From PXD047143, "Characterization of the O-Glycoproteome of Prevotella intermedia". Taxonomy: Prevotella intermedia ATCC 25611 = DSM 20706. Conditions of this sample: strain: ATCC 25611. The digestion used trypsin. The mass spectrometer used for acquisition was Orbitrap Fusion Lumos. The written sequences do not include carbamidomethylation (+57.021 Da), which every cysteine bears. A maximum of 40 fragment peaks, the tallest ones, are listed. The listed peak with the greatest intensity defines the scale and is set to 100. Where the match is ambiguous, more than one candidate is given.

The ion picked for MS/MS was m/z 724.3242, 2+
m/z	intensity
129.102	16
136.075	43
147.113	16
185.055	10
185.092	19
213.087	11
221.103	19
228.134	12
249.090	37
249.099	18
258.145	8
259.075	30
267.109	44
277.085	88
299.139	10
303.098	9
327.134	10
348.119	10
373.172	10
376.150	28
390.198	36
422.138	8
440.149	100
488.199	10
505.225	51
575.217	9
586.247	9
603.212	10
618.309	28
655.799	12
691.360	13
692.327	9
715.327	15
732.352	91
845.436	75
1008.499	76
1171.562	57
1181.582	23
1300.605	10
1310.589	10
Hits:
#1 M[Oxidation]EYYINIDNEK (very high)
Elemental formula: C63H94N14O23S
Precursor error: +0.1 ppm
Explained intensity: 81%
Bonds covered: 9 of 10
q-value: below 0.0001
Measured neutral mass: 1446.634 Da
Residues whose order the peaks leave open: N9-E10
Interpreted peaks: 129.102 y1-H2O; 136.075 immonium Y; 147.113 y1; 213.087 b2-CH4SO; 228.134 int. IN; 249.090 a2; 258.145 y2-H2O; 259.075 b2-H2O; 277.085 b2; 299.139 int. YY-CO; 327.134 int. YY; 373.172 y3-NH3; 376.150 b3-CH4SO; 390.198 y3; 422.138 b3-H2O; 440.149 b3; 488.199 y4-NH3; 505.225 y4; 575.217 a4; 603.212 b4; 618.309 y5; 692.327 prec-CH4SO^2; 732.352 y6; 845.436 y7; 1008.499 y8; 1171.562 y9; 1300.605 y10